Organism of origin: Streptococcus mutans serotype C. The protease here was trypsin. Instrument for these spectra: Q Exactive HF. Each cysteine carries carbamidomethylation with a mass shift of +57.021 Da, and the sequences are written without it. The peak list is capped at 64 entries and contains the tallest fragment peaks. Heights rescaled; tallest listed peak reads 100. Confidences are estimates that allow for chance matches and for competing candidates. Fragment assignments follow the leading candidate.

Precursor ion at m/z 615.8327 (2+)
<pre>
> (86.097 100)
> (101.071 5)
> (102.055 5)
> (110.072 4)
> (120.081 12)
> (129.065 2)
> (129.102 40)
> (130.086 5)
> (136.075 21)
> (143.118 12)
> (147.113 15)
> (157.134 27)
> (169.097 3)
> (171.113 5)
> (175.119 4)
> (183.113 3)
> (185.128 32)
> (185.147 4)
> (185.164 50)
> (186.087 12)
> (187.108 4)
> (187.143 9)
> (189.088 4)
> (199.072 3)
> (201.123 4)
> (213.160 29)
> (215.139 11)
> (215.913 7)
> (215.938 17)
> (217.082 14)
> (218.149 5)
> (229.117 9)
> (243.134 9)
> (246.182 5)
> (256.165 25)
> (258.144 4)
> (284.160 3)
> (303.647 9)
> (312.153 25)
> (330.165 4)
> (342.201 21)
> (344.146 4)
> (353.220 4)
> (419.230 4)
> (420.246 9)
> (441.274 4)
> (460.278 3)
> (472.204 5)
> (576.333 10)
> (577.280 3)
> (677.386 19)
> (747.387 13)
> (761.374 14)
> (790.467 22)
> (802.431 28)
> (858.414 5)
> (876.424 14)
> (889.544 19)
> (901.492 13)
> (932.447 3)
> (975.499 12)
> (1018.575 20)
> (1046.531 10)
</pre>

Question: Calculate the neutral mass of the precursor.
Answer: It is 1229.651 Da, since (m/z − 1.00728) × 2 gives that value.

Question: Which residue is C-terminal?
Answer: Lysine (K)

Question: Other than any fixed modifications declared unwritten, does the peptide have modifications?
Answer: No modifications to list.

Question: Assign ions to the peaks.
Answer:
ion	m/z
imm L/I	86.10
imm E	102.06
y1-H2O	129.10
y1-NH3	130.09
y1	147.11
a2	157.13
b2	185.13
y2	246.18
b3	256.17
internal LTD-H2O	312.15
internal LTD	330.17
y5	577.28
y7	747.39
y8-H2O	858.41
y8	876.42
y9	975.50
y10	1046.53

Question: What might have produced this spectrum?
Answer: ALAVEGLTDDVK [0.99]
Likely co-fragmented peptide: VLEVITGVATTK (2+, m/z 615.87): b2 213.16, b3 342.20, y4 420.25, y6 576.33, y7 677.39, y8 790.47, y10 1018.58